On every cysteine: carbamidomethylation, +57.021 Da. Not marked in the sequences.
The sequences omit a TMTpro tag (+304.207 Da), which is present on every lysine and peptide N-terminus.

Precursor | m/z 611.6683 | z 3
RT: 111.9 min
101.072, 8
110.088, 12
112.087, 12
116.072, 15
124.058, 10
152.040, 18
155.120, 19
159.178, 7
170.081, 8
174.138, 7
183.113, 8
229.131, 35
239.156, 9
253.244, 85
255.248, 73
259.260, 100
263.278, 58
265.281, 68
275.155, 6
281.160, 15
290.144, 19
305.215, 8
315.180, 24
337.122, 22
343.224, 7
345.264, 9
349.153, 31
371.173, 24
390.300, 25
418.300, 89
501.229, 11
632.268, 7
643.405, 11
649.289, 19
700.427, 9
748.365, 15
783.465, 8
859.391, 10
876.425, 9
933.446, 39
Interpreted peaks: b1 (418.300), y8 (933.446), a1 (390.300), y5 (649.289), y2 (290.144), y6 (748.365), imm. R-NH3 (112.087), b3 (643.405), y4-NH3 (501.229), y7-NH3 (859.391), b4 (700.427), y7 (876.425), imm. Q (101.072), b5-H2O (783.465), intact tag (305.215), y5-NH3 (632.268)
Plausible peptides:
1) IPQGTVGQVMLDDR | 0.99
Modified residues: only the fixed ones; Calculated monoisotopic mass: 1831.9787 Da; Mass error: +2.4 ppm; Matched intensity: 31%; Protein: Nucleoporin NUP188 (LOC100753702, A0A8C2MUP0); Observed mass: 1831.983 Da; Order not fixed by the main ion series: P2-Q3, T5-V6, M10-D12, D13-R14

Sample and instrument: Species sampled: Cricetulus griseus. The study examines how S-sulfocysteine, a cysteine derivative used in feeds, is taken up and metabolized by antibody-producing CHO-K1 GS cells during a fed-batch process. Cells fed cysteine or S-sulfocysteine were sampled over culture days for metabolomics and TMT-based proteomics. These runs are high-pH fractions of one TMT-multiplexed day-10 proteome sample. Sample conditions: run type: fraction series; strain: CHO-K1 GS; material: cells; extract: tryptic peptides, high pH reversed-phase fraction; fraction: fraction 2. The digest was prepared with trypsin. Which instrument? timsTOF Pro.